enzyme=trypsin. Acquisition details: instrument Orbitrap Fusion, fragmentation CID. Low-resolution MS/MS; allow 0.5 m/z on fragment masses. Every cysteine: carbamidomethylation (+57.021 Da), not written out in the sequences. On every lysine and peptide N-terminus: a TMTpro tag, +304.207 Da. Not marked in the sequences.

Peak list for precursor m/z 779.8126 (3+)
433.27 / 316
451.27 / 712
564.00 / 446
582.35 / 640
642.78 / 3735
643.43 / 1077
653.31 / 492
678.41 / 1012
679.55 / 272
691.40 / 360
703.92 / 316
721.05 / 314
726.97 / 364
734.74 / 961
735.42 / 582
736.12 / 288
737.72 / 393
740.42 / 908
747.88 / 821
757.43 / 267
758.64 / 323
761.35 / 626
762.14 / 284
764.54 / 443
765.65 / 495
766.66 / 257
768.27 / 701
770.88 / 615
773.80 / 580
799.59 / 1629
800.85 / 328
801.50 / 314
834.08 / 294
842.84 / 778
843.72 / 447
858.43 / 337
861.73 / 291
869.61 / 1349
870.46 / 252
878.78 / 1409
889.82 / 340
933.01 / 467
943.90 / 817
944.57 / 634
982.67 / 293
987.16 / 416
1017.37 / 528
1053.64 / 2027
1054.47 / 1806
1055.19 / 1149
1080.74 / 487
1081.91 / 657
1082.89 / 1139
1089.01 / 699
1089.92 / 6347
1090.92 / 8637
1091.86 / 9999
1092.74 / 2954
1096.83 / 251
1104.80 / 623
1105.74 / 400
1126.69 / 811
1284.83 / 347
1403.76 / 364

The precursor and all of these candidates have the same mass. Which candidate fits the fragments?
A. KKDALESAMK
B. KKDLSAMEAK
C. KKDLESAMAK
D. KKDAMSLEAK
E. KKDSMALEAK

A, namely KKDALESAMK.

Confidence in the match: confident, 99%
Assigned peaks:
* 433.27 = y1-H2O
* 451.27 = y1
* 582.35 = y2
* 642.78 = b3 2+
* 653.31 = y3
* 678.41 = b4 2+
* 734.74 = b5 2+
* 740.42 = y4
* 799.59 = b6 2+
* 869.61 = y5 or b8-H2O 2+
* 878.78 = b8 2+
* 943.90 = b9 2+
* 982.67 = y6
* 1053.64 = y7
* 1284.83 = b3